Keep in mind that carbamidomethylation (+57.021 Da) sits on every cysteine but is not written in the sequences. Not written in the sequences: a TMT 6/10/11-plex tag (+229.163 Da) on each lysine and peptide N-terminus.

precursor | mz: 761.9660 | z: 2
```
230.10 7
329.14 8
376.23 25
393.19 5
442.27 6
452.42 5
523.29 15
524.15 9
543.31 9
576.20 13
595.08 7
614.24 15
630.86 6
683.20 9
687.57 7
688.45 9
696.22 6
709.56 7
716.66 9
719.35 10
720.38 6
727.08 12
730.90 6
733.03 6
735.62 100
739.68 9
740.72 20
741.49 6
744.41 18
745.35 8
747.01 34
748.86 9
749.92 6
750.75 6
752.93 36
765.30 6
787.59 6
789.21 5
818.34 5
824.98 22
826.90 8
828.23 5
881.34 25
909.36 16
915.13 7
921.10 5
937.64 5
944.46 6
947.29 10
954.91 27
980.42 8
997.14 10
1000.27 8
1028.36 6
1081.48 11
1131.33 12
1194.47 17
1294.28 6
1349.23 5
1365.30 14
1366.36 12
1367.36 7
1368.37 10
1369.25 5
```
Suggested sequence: VLTAFGESIK - 99%
Elemental formula: C65[13C]8H121N13[15N]2O19; Theoretical neutral mass: 1521.9172 Da; Error: +0.1 ppm; Intensity explained: 24%; Bond coverage: 7 of 9; Protein: Hemoglobin subunit epsilon-Y2 (Hbb-y, P02104); Location: 68-77; Organism: Mus musculus; Precursor neutral mass: 1521.917 Da
Fragment annotation:
y1 376.23
y3 576.20
y6 909.36
y7 980.42
y8 1081.48
y9 1194.47
b1 329.14
b2 442.27
b3 543.31
b4 614.24
b6 818.34
b7 947.29
prec-H2O(2+) 752.93

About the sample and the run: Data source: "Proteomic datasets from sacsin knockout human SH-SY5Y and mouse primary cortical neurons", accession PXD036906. The analysed material came from Mus musculus. Proteins were subjected to digestion with trypsin. Ion dissociation was performed by CID. Fragment tolerance: 0.5 m/z.